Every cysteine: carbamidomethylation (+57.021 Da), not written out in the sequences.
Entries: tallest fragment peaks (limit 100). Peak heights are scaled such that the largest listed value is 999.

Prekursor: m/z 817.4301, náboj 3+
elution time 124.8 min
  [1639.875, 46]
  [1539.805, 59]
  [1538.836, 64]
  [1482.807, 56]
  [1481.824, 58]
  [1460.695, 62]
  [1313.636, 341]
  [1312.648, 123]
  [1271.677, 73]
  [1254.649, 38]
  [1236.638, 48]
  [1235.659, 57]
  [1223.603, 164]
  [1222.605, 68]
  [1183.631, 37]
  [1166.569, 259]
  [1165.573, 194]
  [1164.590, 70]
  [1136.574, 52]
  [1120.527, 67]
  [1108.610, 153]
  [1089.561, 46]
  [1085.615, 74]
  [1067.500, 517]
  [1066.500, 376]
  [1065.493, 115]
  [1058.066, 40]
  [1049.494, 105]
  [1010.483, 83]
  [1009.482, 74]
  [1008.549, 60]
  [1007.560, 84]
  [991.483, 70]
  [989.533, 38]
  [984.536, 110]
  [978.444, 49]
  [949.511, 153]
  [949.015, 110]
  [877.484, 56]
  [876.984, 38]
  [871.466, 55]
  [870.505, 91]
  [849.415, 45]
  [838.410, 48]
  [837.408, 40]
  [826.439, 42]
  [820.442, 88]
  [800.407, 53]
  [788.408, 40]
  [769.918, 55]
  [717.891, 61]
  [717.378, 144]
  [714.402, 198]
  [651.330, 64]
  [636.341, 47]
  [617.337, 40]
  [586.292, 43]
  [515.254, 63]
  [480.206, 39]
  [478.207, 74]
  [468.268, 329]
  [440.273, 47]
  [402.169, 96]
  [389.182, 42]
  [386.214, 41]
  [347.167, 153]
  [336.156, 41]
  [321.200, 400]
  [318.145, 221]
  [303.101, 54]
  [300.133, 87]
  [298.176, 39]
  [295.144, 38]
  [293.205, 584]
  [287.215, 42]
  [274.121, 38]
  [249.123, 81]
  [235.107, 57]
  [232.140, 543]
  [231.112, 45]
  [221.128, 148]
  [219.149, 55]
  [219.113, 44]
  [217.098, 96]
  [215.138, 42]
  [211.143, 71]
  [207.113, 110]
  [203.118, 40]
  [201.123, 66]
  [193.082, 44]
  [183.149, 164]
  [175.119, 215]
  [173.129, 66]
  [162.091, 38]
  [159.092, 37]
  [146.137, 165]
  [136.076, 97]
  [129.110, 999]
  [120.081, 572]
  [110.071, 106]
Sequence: FSTFAGSITGPLYTHRPPITISS, high
Mods: none
Chemical formula: C113H172N28O33
Share of listed intensity explained: 25%
Bond coverage: 14 of 22
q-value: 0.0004
From protein: Neurofilament medium polypeptide (NEFM, P07197)
Position in protein: 412-434
Precursor neutral mass: 2449.268 Da
Order not fixed by the main ion series: F1-S2, G6-S7, P11-L12, P17-I21
Fragment annotation: imm(F) = 120.081; b3-H2O+ = 318.145; y7+ = 714.402; y10+ = 1108.610; y18++ isotope = 949.511; y19++ = 984.536; a2+ = 207.113; y18++ = 949.015; imm(H) = 110.071; imm(Y) = 136.076; b2-H2O+ = 217.098; y8+ = 870.505; y15++ = 820.442; y9+ = 1007.560; y11+ = 1271.677; b22-NH3++ = 1164.590; y14+ = 1538.836; y13+ = 1481.824; b2+ = 235.107; y16++ isotope = 877.484; y14++ = 769.918; y11++ = 636.341; y15+ = 1639.875; y2+ = 193.082; b3+ = 336.156; y20++ = 1058.066; y16++ = 876.984; y11-NH3+ = 1254.649

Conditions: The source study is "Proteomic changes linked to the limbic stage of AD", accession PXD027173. This one is from Homo sapiens. Recorded for this sample: material: brain tissue, entorhinal cortex; clinical group: Alzheimer's disease (Braak stage III-IV); extract: NAS-d3 chemical acetylation, unenriched peptides (global proteome and acetylome). The protease used was trypsin. Fragmentation: HCD; instrument: Q Exactive HF.